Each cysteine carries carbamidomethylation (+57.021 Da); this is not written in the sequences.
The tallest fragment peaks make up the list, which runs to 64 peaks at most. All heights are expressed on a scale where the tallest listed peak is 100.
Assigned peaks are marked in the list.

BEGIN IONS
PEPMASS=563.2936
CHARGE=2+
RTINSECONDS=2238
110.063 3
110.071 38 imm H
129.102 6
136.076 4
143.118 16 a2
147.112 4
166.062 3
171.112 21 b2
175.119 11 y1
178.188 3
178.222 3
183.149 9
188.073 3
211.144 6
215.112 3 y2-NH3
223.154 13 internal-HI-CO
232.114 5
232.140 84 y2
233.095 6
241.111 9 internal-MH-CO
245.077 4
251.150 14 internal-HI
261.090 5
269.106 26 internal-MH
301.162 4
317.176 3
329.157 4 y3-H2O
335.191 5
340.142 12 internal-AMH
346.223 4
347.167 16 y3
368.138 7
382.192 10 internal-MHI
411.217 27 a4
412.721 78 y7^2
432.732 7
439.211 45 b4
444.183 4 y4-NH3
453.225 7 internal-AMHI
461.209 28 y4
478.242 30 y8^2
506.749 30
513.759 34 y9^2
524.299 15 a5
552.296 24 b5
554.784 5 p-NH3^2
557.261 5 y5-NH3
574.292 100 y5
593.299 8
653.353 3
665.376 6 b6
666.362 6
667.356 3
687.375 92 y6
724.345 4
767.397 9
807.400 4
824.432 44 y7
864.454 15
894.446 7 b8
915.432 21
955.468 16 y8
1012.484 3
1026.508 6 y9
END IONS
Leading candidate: VAMHILNN(deam)GR (confident)
Formula: C47H80N16O14S | Theoretical neutral mass: 1124.5761 Da | Intensity explained: 81% | Backbone bonds with an ion: 9 of 9 | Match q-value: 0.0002 | Taxon: Homo sapiens | Order taken from the database: none

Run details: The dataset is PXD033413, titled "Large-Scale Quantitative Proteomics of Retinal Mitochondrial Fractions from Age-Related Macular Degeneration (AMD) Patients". The sample analysed here came from Homo sapiens. Recorded for this sample: material: retinal pigment epithelium, organelle-enriched fraction; clinical group: no AMD (Minnesota Grading System stage 1). The digest was prepared with trypsin. MS used: Orbitrap Fusion Lumos.